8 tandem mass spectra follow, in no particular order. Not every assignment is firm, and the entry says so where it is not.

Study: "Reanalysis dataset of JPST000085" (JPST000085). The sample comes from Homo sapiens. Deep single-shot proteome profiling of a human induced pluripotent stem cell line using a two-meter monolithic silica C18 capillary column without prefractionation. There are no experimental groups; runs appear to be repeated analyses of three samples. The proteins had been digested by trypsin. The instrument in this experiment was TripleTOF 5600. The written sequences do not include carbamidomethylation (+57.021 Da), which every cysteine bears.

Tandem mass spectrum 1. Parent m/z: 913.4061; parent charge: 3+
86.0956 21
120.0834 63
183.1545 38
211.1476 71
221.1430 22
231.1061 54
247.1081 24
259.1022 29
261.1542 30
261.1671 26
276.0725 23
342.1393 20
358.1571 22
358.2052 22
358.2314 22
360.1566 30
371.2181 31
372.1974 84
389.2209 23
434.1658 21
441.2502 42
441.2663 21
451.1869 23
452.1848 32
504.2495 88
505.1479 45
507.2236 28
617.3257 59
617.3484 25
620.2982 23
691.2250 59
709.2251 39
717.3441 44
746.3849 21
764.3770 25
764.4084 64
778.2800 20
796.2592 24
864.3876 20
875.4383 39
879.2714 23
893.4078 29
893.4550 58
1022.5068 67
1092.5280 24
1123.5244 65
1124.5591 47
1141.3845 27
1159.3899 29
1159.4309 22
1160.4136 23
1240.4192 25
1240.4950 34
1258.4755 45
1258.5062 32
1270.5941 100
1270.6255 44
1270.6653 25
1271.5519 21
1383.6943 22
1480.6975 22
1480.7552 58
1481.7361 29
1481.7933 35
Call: GGDCDGFSTFDVPIFTEEFLDQNK [99%]
Protein's organism: Homo sapiens
Residues the ladder does not order: G1-F7, T9-D11, T16-E18, N23-K24
Fragment annotation: imm L/I = 86.0956; imm F = 120.0834; y2 = 261.1542; y3 = 389.2209; int. STFD = 451.1869; y4 = 504.2495; y5 = 617.3257; b7-H2O = 691.2250; b7 = 709.2251; int. PIFTEE = 717.3441; y6-H2O = 746.3849; y6 = 764.4084; b8 = 796.2592; y7-H2O = 875.4383; y9 = 1123.5244; b11-H2O = 1141.3845; b11 = 1159.3899; b12 = 1258.4755; y10 = 1270.5941; y11 = 1383.6943; y12 = 1480.7552

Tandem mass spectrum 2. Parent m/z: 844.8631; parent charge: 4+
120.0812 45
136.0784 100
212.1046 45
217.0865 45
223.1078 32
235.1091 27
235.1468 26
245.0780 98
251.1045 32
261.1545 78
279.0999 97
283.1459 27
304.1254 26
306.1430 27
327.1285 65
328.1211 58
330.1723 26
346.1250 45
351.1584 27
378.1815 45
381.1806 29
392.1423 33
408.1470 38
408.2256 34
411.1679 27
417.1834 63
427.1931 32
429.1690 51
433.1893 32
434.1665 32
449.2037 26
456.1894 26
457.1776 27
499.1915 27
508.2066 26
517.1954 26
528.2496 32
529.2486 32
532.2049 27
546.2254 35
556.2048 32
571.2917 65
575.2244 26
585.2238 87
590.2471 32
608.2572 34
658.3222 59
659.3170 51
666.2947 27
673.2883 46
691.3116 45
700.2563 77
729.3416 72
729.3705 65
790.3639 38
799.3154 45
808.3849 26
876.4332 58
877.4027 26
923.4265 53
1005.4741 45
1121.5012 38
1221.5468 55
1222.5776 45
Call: VYDETTVDPNDEEVAYDEATDEFASYFNK [90%]
Protein's organism: Homo sapiens
Residues the ladder does not order: V1-T5, T6-V7, D8-A19, T20-D21, N28-K29
Fragment annotation: imm F = 120.0812; imm Y = 136.0784; a2 = 235.1468; y2 = 261.1545; int. DET = 346.1250; y3 = 408.2256; int. VAYD = 449.2037; y4 = 571.2917; b5-H2O = 590.2471; b5 = 608.2572; y5 = 658.3222; y6 = 729.3705; b7-H2O = 790.3639; b7 = 808.3849; y7 = 876.4332; y8 = 1005.4741; y10 = 1221.5468

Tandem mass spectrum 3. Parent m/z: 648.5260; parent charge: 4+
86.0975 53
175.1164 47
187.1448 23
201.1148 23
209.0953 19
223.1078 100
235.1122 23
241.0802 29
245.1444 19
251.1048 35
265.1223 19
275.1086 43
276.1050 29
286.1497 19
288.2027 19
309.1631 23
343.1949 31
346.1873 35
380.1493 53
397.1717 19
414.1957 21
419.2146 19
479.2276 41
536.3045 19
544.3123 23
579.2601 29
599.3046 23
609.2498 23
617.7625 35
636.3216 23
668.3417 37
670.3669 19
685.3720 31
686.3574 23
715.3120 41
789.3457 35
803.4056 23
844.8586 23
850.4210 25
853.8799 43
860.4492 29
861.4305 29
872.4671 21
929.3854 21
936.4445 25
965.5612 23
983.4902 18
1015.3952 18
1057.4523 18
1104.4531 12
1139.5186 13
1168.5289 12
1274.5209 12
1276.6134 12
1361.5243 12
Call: SYEVMGSMEETLCNIDDRDGNR [90%]
Protein's organism: Homo sapiens
Residues the ladder does not order: S1-Y2, V4-M8, E10-L12, C13-D17, R18-D19, G20-N21
Fragment annotation: imm L/I = 86.0975; y1 = 175.1164; a2 = 223.1078; b2 = 251.1048; int. MGS = 276.1050; y5++ = 309.1631; y3 = 346.1873; b3 = 380.1493; y5-H2O = 599.3046; y10-NH3++ = 609.2498; y10++ = 617.7625; y6-NH3 = 715.3120; y13++ = 789.3457; y14-H2O++ = 844.8586; y14++ = 853.8799; y9-NH3 = 1057.4523

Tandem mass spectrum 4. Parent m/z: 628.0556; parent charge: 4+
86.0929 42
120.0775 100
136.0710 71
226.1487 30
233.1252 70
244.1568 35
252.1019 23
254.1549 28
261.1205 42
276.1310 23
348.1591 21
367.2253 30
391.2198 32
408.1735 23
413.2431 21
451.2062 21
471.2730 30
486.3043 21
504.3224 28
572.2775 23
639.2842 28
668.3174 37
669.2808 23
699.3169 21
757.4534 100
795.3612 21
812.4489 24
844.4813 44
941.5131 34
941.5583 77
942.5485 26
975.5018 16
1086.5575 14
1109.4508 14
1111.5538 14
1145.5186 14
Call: GFSGTFQLCFPYYPSPGVLFPK [60%] or other [40%]
Fragment annotation: y9++ = 471.2730; y4-H2O = 486.3043; y4 = 504.3224; y7 = 757.4534; y8 = 844.4813; y9 = 941.5583; b10 = 1145.5186

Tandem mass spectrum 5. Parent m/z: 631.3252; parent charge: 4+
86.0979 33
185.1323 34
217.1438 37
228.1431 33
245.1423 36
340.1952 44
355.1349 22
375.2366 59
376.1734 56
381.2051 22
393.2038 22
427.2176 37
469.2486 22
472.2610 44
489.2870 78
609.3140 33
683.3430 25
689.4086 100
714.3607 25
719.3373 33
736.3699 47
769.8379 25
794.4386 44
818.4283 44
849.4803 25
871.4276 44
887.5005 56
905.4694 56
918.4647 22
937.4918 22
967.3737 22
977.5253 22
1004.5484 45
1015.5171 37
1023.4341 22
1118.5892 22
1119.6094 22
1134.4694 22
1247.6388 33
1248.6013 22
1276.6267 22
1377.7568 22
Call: MLMFVNISPLEENVSESLNSLR [90%]
Protein's organism: Homo sapiens
Residues the ladder does not order: M1-M3, F4-E11, E16-L18, S20-R22
Fragment annotation: imm L/I = 86.0979; y4++ = 245.1423; y3 = 375.2366; b3 = 376.1734; int. SPLE = 427.2176; y4 = 489.2870; b6-NH3 = 719.3373; y13-H2O++ = 736.3699; y7 = 818.4283; y8 = 905.4694; b8-H2O = 918.4647; y9 = 1004.5484; b9-H2O = 1015.5171; y10 = 1118.5892; y11 = 1247.6388

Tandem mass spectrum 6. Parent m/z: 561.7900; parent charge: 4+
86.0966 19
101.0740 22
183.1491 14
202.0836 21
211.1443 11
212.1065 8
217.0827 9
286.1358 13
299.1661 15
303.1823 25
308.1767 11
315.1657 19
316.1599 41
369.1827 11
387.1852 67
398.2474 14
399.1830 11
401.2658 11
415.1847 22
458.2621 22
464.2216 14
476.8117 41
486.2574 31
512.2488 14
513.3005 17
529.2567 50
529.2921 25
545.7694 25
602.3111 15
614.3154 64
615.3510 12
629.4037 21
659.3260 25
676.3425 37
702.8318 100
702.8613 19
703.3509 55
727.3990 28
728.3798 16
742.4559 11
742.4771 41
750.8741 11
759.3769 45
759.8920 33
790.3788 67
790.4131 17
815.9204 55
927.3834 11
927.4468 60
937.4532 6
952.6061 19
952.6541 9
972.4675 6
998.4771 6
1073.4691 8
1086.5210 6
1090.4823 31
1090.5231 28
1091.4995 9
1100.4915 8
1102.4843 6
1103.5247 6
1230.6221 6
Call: TDVAVQIISNIYHNFPEQR [99%]
Protein's organism: Homo sapiens
Residues the ladder does not order: T1-D2, V3-A4, N10-I11, F15-E17, Q18-R19
Fragment annotation: imm L/I = 86.0966; int. SN = 202.0836; b2 = 217.0827; y2 = 303.1823; int. ISN = 315.1657; b4-H2O = 369.1827; b4 = 387.1852; a5 = 458.2621; y7++ = 464.2216; b5 = 486.2574; y4-NH3 = 512.2488; b6 = 614.3154; y10++ = 659.3260; y5 = 676.3425; y11++ = 702.8318; b7 = 727.3990; y12-NH3++ = 750.8741; y12++ = 759.3769; y6 = 790.3788; y13++ = 815.9204; y7 = 927.4468; y8-NH3 = 1073.4691; y8 = 1090.5231

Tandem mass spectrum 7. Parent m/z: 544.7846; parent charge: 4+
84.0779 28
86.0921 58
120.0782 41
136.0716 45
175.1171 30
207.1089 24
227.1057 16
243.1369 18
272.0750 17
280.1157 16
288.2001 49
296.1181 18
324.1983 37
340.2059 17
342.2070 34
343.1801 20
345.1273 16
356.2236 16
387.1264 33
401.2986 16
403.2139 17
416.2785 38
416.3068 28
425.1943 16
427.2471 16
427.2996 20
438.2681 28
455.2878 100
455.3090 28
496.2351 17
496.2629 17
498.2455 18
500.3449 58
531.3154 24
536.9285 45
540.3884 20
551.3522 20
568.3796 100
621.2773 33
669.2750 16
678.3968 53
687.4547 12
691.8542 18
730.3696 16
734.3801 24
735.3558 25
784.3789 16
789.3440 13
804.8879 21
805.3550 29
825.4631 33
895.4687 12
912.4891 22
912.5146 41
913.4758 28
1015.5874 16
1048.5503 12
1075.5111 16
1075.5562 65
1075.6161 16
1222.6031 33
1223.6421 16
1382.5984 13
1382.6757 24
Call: KNVLLPECFYSFFDLRK [99%]
Protein's organism: Homo sapiens
Residues the ladder does not order: K1-V3, P6-E7, D14-K17
Fragment annotation: imm F = 120.0782; b3-H2O = 324.1983; b3 = 342.2070; b4-NH3 = 438.2681; y4 = 531.3154; y12+++ = 536.9285; a5 = 540.3884; b5-NH3 = 551.3522; b5 = 568.3796; y5 = 678.3968; y12++ = 804.8879; y6 = 825.4631; y7-NH3 = 895.4687; y7 = 912.4891; y8 = 1075.5562; y9 = 1222.6031; y10 = 1382.6757

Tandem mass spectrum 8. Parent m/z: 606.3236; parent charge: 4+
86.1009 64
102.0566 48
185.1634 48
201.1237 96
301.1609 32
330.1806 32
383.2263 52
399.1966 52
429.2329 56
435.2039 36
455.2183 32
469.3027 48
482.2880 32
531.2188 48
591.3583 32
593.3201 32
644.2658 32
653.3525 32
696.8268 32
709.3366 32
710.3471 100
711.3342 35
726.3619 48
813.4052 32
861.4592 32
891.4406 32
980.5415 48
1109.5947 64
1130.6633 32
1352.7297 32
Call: TVNCLLVGAIAIPHCVLKCQR [60%] or other [40%]
Fragment annotation: b2 = 201.1237; y15++ = 861.4592; b18++ = 980.5415